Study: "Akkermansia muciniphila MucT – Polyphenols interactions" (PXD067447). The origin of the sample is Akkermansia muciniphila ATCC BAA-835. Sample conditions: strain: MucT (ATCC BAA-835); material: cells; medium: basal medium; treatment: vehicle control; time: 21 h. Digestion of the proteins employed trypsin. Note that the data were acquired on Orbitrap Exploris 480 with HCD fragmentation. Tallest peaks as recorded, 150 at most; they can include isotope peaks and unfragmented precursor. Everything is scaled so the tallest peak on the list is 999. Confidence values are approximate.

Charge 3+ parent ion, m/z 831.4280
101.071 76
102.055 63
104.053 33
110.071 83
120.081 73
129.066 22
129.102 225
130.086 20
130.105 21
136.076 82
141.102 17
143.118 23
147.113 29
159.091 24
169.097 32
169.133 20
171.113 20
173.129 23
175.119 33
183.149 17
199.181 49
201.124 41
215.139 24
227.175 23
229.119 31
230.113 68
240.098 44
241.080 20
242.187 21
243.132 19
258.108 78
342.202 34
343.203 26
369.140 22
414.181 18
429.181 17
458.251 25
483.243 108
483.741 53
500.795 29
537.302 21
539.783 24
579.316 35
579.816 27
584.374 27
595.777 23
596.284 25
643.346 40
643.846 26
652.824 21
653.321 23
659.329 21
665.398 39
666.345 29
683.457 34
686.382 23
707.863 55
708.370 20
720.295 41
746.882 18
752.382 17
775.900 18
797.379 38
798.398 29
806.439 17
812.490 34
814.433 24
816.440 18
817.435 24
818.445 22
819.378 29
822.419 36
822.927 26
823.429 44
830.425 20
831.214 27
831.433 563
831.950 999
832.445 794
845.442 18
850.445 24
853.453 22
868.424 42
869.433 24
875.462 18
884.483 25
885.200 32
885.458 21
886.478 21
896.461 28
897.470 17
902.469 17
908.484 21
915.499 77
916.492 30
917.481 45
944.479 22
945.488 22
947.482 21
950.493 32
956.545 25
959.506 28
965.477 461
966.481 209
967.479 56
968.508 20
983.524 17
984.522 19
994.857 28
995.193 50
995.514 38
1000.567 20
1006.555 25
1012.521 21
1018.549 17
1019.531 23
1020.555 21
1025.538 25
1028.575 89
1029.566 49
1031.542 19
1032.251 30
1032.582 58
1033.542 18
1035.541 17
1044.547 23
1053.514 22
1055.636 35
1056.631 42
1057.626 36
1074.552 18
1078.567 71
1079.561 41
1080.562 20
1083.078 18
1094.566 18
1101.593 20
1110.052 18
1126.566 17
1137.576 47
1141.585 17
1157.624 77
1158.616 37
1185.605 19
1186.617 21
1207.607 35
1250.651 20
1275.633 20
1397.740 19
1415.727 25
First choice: TQLKLVECIEQELPAMEQYVK [99%]
Mods: none; Matched intensity: 39%; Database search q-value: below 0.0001; Source protein: Aminoglycoside phosphotransferase (Amuc_0729, B2UQ31); Protein positions: 356-376; Order not shown by the fragments: T1-Q2, L3-L5, V6-E7, Q18-V20
Peak labels:
  101.071 Imm-Q
  102.055 Imm-E
  104.053 Imm-M
  129.102 y1-H2O
  130.086 y1-NH3
  130.105 y1-H2O M+1
  136.076 Imm-Y
  147.113 y1
  230.113 b2
  342.202 int(LVE)
  429.181 int(PAME)
  458.251 b8++
  483.243 y8++
  483.741 y8++ M+1
  537.302 y4
  539.783 y9++
  579.316 b10++
  579.816 b10++ M+1
  584.374 b5
  643.346 b11++
  643.846 b11++ M+1
  659.329 y11-H2O++
  666.345 y5
  707.863 b12++
  708.370 b12++ M+1
  797.379 y6
  812.490 b7
  831.433 prec+++
  868.424 y7
  869.433 y7 M+1
  915.499 b8
  965.477 y8
  966.481 y8 M+1
  967.479 y8 M+2
  1028.575 b9
  1078.567 y9
  1079.561 y9 M+1
  1080.562 y9 M+2
  1157.624 b10
  1207.607 y10